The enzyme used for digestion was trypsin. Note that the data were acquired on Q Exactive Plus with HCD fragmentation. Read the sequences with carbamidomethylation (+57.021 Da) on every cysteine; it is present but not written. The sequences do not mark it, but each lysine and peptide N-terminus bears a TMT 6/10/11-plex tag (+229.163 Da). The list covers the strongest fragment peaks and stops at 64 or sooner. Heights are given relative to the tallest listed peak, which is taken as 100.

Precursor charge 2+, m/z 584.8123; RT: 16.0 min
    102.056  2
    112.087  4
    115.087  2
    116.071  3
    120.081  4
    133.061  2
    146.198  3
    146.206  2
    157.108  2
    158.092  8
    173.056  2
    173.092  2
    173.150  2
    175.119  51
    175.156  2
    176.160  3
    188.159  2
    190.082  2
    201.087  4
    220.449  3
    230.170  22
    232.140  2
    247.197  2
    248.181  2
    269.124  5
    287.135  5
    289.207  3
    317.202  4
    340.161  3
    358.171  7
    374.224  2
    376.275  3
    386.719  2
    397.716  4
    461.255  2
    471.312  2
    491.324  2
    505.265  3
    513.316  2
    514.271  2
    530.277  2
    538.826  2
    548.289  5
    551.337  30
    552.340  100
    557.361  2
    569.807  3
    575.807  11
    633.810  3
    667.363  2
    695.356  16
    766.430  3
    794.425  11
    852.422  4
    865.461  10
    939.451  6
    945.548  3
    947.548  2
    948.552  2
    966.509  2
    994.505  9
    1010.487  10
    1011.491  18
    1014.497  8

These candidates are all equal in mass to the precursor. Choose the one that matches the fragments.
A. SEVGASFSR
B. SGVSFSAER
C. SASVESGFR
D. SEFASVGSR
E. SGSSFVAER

Select E (SGSSFVAER). Counting the matched b and y ions gives 4 for A, 7 for B, 4 for C, 5 for D and 10 for E.

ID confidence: very high, 99%
Explained peaks: 102.056 immonium E; 112.087 immonium R-17; 120.081 immonium F; 157.108 y1-18; 158.092 y1-17; 175.119 y1; 230.170 tag ion; 287.135 y2-17; 289.207 a1; 317.202 b1; 358.171 y3-17; 374.224 b2; 461.255 b3; 530.277 b4-18; 548.289 b4; 575.807 precursor-18^2; 667.363 a5; 695.356 b5; 766.430 a6; 794.425 b6; 852.422 y8; 865.461 b7; 966.509 a8; 994.505 b8